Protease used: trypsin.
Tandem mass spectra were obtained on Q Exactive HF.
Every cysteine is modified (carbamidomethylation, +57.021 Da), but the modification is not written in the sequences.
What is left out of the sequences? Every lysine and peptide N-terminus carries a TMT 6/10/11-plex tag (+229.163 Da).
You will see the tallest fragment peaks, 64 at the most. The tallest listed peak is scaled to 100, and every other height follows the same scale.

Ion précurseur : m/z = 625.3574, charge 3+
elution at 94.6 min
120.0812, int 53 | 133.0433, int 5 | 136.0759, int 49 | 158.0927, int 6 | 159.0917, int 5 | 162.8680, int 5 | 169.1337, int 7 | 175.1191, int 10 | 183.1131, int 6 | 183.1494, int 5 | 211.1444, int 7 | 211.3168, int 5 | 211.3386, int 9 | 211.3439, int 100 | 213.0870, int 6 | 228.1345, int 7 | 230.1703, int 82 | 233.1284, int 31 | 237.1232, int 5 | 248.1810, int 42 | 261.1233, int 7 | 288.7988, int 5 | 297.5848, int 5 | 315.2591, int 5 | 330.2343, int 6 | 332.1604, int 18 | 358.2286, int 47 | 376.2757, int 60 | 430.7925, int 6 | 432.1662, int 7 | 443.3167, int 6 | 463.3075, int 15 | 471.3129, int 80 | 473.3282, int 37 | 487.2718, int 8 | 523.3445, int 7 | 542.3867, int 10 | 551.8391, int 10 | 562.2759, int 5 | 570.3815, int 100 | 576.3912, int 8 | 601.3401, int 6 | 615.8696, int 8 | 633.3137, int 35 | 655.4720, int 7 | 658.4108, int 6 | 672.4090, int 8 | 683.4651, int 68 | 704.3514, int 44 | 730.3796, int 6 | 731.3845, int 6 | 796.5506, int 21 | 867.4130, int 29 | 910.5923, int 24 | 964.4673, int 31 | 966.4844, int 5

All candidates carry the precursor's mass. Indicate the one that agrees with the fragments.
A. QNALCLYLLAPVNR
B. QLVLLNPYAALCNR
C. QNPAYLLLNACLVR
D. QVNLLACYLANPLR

The answer is QLVLLNPYAALCNR, option B. Matched b and y fragment ions: 2 for A, 12 for B, 2 for C and 2 for D.

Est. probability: 0.99
Explained peaks: y1 = 175.1191, y4 = 562.2759, y5 = 633.3137, y6 = 704.3514, y7 = 867.4130, y8 = 964.4673, b1 = 358.2286, b2 = 471.3129, b3 = 570.3815, b4 = 683.4651, b5 = 796.5506, b6 = 910.5923, y1-NH3 = 158.0927, y3-NH3 = 432.1662, a1 = 330.2343, a2 = 443.3167, a3 = 542.3867, a4 = 655.4720, internal LN = 228.1345, internal PY-CO = 233.1284, internal PY = 261.1233, internal PYA = 332.1604, Imm-C(cam) = 133.0433, Imm-Y = 136.0759, tag ion = 230.1703